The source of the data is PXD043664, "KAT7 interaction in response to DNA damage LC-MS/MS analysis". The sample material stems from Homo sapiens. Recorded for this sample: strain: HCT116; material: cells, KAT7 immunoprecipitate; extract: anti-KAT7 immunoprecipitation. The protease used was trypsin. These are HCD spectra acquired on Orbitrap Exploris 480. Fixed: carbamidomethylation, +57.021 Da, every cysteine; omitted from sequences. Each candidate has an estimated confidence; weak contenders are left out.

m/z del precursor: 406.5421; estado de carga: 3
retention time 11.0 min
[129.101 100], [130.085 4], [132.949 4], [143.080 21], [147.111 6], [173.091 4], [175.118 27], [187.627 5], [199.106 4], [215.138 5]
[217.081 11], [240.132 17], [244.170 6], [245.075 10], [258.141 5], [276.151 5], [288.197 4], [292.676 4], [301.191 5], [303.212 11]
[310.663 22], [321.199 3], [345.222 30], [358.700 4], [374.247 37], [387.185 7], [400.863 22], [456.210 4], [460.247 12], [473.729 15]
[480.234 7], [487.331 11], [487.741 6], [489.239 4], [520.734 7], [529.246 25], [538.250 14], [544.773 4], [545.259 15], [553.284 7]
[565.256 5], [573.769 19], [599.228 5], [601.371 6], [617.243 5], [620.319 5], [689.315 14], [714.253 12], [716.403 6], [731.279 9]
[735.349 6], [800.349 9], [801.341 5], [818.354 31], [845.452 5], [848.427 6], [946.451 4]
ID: KDEEDNLAKR
Probability: 99%
Modifications: none | Precursor error: -0.3 ppm | Explained intensity: 30% | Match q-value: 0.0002 | From protein: Protein Jade-1 (JADE1, Q6IE81) | Protein's organism: Homo sapiens
Ion assignments: y1 (175.118) | y3^2 (187.627) | y4^2 (244.170) | y5-17^2 (292.676) | y5^2 (301.191) | y2 (303.212) | y6^2 (358.700) | y3 (374.247) | parent-17^3 (400.863) | y4 (487.331) | y8^2 (487.741) | y9^2 (545.259) | b5-18 (599.228) | y5 (601.371) | b5 (617.243) | b6-17 (714.253) | y6 (716.403) | b6 (731.279) | y7 (845.452)